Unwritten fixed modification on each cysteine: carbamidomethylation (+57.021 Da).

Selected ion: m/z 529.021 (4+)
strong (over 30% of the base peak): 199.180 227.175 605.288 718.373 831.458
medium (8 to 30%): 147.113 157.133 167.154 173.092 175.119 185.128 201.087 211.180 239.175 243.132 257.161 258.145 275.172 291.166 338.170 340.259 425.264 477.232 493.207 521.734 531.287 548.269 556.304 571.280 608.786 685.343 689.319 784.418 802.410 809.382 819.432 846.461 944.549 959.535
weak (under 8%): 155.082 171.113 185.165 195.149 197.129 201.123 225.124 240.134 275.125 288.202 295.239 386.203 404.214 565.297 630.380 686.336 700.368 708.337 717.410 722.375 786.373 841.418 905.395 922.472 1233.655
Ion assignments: 175.119 is y1, 425.264 is y3, 556.304 is y4, 685.343 is y5, 784.418 is y6, 608.786 is b12 2+, 521.734 is b10-H2O 2+, 571.280 is b11-H2O 2+
Possible identities:
1) GHLDHEQVGSVGLVEMLHR	high
PTMs: none; Chemical formula: C90H145N29O28S; Intensity explained: 11%; From protein: WD repeat domain phosphoinositide-interacting protein 4 (Wdr45, Q91VM3); Protein's organism: Mus musculus; Residues the ladder does not order: G1-G12, L17-H18

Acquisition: The specimen is from Mus musculus. Enzyme used for proteolysis: trypsin. The instrument was Q Exactive Plus.